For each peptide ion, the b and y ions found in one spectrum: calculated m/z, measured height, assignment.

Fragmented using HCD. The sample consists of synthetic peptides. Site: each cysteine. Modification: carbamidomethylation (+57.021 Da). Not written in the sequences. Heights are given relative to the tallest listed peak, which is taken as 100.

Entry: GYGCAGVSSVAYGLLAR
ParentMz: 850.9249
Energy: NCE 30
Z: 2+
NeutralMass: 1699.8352
mz: [1263.706, 1192.668, 1135.647, 1036.579, 949.547, 862.515, 763.446, 752.303, 692.409, 665.271, 566.203, 529.346, 509.181, 472.324, 438.144, 359.240, 278.114, 246.156, 221.092, 175.119]
I: [27, 56, 17, 100, 26, 11, 27, 2, 14, 6, 5, 14, 6, 2, 4, 7, 5, 4, 7, 5]
ann: ["y(13)", "y(12)", "y(11)", "y(10)", "y(9)", "y(8)", "y(7)", "b(8)", "y(6)", "b(7)", "b(6)", "y(5)", "b(5)", "y(4)", "b(4)", "y(3)", "b(3)", "y(2)", "b(2)", "y(1)"]

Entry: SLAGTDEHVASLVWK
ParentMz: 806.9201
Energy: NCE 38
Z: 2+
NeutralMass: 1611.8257
mz: [1412.717, 1341.680, 1280.648, 1183.611, 1181.580, 1068.496, 981.464, 939.541, 910.427, 811.358, 802.482, 706.862, 703.414, 674.299, 632.377, 545.345, 432.261, 333.192, 272.160, 201.123, 147.113]
I: [2, 5, 5, 2, 17, 21, 29, 10, 39, 38, 16, 3, 19, 3, 10, 6, 12, 100, 13, 83, 54]
ann: ["y(13)", "y(12)", "b(13)", "y(10)", "b(12)", "b(11)", "b(10)", "y(8)", "b(9)", "b(8)", "y(7)", "y(13)²⁺", "y(6)", "b(7)", "y(5)", "y(4)", "y(3)", "y(2)", "b(3)", "b(2)", "y(1)"]

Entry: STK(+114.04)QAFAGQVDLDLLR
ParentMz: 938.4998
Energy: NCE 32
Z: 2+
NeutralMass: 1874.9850
mz: [1445.775, 1317.716, 1246.679, 1099.611, 1028.573, 971.552, 848.426, 844.460, 843.493, 777.389, 744.425, 630.321, 629.398, 559.283, 516.314, 431.225, 401.287, 288.203, 175.119]
I: [43, 93, 97, 100, 94, 14, 6, 6, 19, 7, 21, 9, 35, 7, 10, 28, 29, 6, 17]
ann: ["y(13)", "y(12)", "y(11)", "y(10)", "y(9)", "y(8)", "b(7)", "y(14)²⁺", "y(7)", "b(6)", "y(6)", "b(5)", "y(5)", "b(4)", "y(4)", "b(3)", "y(3)", "y(2)", "y(1)"]

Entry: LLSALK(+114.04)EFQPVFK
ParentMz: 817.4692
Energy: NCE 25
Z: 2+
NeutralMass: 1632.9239
mz: [1487.826, 1407.763, 1340.757, 1320.731, 1249.694, 1241.689, 1144.636, 1136.610, 1016.578, 894.472, 869.509, 765.429, 760.927, 744.417, 740.466, 704.385, 670.882, 660.869, 625.351, 618.361, 568.809, 498.329, 490.302, 393.250, 385.245, 314.207, 294.181, 227.175, 147.113]
I: [10, 24, 16, 8, 25, 3, 49, 67, 19, 66, 19, 32, 29, 2, 30, 96, 3, 26, 24, 16, 11, 14, 100, 3, 22, 11, 31, 17, 18]
ann: ["b(12)", "y(11)", "b(11)", "y(10)", "y(9)", "b(10)", "b(9)", "y(8)", "b(8)", "y(7)", "b(7)", "y(6)", "y(12)²⁺", "b(12)²⁺", "b(6)", "y(11)²⁺", "b(11)²⁺", "y(10)²⁺", "y(9)²⁺", "y(5)", "y(8)²⁺", "b(5)", "y(4)", "y(3)", "b(4)", "b(3)", "y(2)", "b(2)", "y(1)"]

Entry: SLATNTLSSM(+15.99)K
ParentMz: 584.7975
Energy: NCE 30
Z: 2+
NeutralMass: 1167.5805
mz: [968.472, 897.435, 796.387, 682.344, 588.299, 581.296, 541.282, 484.740, 468.212, 449.221, 381.180, 373.208, 294.148, 272.160, 201.123, 147.113]
I: [100, 61, 39, 26, 1, 22, 2, 4, 37, 3, 16, 6, 7, 26, 100, 4]
ann: ["y(9)", "y(8)", "y(7)", "y(6)", "b(6)", "y(5)", "y(10)²⁺", "y(9)²⁺", "y(4)", "y(8)²⁺", "y(3)", "b(4)", "y(2)", "b(3)", "b(2)", "y(1)"]

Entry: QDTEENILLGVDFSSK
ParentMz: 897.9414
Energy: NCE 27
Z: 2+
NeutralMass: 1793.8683
mz: [1666.817, 1551.790, 1450.742, 1321.700, 1212.611, 1192.657, 1113.542, 1078.614, 1056.521, 965.530, 943.437, 852.446, 830.353, 739.362, 717.269, 682.341, 603.226, 583.272, 474.183, 468.245, 345.140, 321.177, 244.093, 234.145, 147.113]
I: [3, 11, 8, 19, 1, 27, 2, 20, 6, 89, 9, 68, 11, 100, 8, 10, 7, 36, 10, 19, 8, 13, 17, 7, 2]
ann: ["y(15)", "y(14)", "y(13)", "y(12)", "b(11)", "y(11)", "b(10)", "y(10)", "b(9)", "y(9)", "b(8)", "y(8)", "b(7)", "y(7)", "b(6)", "y(6)", "b(5)", "y(5)", "b(4)", "y(4)", "b(3)", "y(3)", "b(2)", "y(2)", "y(1)"]

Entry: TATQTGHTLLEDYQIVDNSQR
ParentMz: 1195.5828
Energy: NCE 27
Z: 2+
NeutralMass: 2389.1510
mz: [1887.920, 1886.913, 1830.898, 1771.886, 1693.839, 1672.818, 1592.792, 1559.734, 1479.707, 1431.675, 1366.623, 1268.612, 1237.581, 1153.585, 1122.554, 1109.540, 1059.016, 1024.542, 994.987, 959.490, 944.463, 915.953, 911.458, 831.432, 798.374, 780.370, 718.348, 697.326, 619.279, 560.267, 504.252, 503.246, 390.210, 303.178, 274.140, 175.119, 173.092]
I: [38, 24, 10, 19, 40, 17, 33, 19, 52, 12, 50, 48, 38, 31, 74, 45, 10, 40, 29, 17, 19, 21, 38, 26, 45, 5, 55, 48, 55, 5, 100, 12, 12, 7, 5, 19, 5]
ann: ["y(16)", "b(17)", "y(15)", "b(16)", "y(14)", "b(15)", "y(13)", "b(14)", "y(12)", "b(13)", "y(11)", "b(12)", "y(10)", "b(11)", "y(9)", "y(19)²⁺", "y(18)²⁺", "b(10)", "y(17)²⁺", "y(8)", "y(16)²⁺", "y(15)²⁺", "b(9)", "y(7)", "b(8)", "b(14)²⁺", "y(6)", "b(7)", "y(5)", "b(6)", "y(4)", "b(5)", "y(3)", "y(2)", "b(3)", "y(1)", "b(2)"]

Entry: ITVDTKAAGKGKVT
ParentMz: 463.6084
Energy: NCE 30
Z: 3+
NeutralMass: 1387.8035
mz: [1075.611, 960.584, 859.536, 731.441, 638.367, 589.367, 587.843, 538.309, 480.795, 430.272, 429.234, 404.250, 219.134, 215.139, 120.066]
I: [4, 6, 6, 31, 100, 13, 99, 59, 31, 11, 8, 5, 8, 34, 25]
ann: ["y(11)", "y(10)", "y(9)", "y(8)", "y(13)²⁺", "y(6)", "y(12)²⁺", "y(11)²⁺", "y(10)²⁺", "y(9)²⁺", "b(4)", "y(4)", "y(2)", "b(2)", "y(1)"]

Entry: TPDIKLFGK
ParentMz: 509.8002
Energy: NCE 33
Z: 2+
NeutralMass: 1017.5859
mz: [917.545, 872.488, 820.493, 705.466, 668.398, 592.382, 555.314, 464.287, 459.276, 427.219, 410.750, 353.237, 351.203, 314.135, 204.134, 199.108, 147.113]
I: [10, 1, 39, 16, 4, 20, 2, 15, 100, 3, 7, 5, 13, 9, 28, 5, 16]
ann: ["y(8)", "b(8)", "y(7)", "y(6)", "b(6)", "y(5)", "b(5)", "y(4)", "y(8)²⁺", "b(4)", "y(7)²⁺", "y(6)²⁺", "y(3)", "b(3)", "y(2)", "b(2)", "y(1)"]

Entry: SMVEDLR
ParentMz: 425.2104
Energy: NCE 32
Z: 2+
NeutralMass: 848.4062
mz: [762.381, 631.341, 532.273, 403.230, 318.148, 316.174, 288.203, 219.080, 175.119]
I: [3, 90, 37, 15, 1, 1, 100, 28, 14]
ann: ["y(6)", "y(5)", "y(4)", "y(3)", "b(3)", "y(5)²⁺", "y(2)", "b(2)", "y(1)"]

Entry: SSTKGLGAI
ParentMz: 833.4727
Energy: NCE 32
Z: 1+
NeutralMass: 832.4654
mz: [702.378, 659.409, 631.341, 574.320, 558.361, 461.235, 430.266, 404.214, 260.160, 175.071]
I: [61, 24, 30, 100, 40, 69, 5, 22, 4, 3]
ann: ["b(8)", "y(7)", "b(7)", "b(6)", "y(6)", "b(5)", "y(5)", "b(4)", "y(3)", "b(2)"]